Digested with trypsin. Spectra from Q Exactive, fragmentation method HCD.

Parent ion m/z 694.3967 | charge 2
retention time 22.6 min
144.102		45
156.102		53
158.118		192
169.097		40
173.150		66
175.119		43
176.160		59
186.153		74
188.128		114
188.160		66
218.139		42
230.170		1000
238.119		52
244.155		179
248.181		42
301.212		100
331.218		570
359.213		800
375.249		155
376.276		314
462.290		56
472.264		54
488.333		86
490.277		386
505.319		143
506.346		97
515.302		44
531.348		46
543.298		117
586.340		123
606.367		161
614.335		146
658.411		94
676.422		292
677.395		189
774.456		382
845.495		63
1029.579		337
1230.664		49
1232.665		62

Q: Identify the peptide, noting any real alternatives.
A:
  [TMT6plex]-EPSAPATEK[TMT6plex], 0.99

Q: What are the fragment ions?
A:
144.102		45 [?]
156.102		53 [?]
158.118		192 [?]
169.097		40 [int. AP]
173.150		66 [?]
175.119		43 [?]
176.160		59 [?]
186.153		74 [?]
188.128		114 [?]
188.160		66 [?]
218.139		42 [?]
230.170		1000 [intact tag]
238.119		52 [?]
244.155		179 [?]
248.181		42 [?]
301.212		100 [?]
331.218		570 [a1+]
359.213		800 [b1+]
375.249		155 [?]
376.276		314 [y1+]
462.290		56 [?]
472.264		54 [?]
488.333		86 [?]
490.277		386 [?]
505.319		143 [y2+]
506.346		97 [?]
515.302		44 [?]
531.348		46 [?]
543.298		117 [b3+]
586.340		123 [a4+]
606.367		161 [y3+]
614.335		146 [b4+]
658.411		94 [?]
676.422		292 [?]
677.395		189 [?]
774.456		382 [y5+]
845.495		63 [y6+]
1029.579		337 [y8+]
1230.664		49 [?]
1232.665		62 [?]